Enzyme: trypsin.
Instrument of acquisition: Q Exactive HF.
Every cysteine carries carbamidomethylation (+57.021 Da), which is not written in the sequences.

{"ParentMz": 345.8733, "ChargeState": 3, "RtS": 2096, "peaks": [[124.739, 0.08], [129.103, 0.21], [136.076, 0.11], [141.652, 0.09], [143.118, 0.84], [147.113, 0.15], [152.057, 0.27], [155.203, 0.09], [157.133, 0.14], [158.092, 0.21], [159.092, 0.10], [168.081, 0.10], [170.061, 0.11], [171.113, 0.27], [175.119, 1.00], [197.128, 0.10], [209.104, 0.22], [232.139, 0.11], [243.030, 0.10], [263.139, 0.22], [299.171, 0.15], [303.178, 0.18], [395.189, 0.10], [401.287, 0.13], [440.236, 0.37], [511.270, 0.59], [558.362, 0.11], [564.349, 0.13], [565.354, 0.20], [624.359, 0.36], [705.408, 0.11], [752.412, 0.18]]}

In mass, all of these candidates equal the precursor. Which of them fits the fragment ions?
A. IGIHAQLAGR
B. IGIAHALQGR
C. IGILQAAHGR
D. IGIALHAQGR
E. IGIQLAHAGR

E

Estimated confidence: very high
Interpreted peaks: y1 +R 175.12 | y2 +G 232.14 | y3 +A 303.18 | y4 +H 440.24 | y5 +A 511.27 | y6 +L 624.36 | y7 +Q 752.41 | b2 +IG 171.11 | y1-NH3 158.09 | a2 143.12 | internal AH 209.10 | internal GIQ 299.17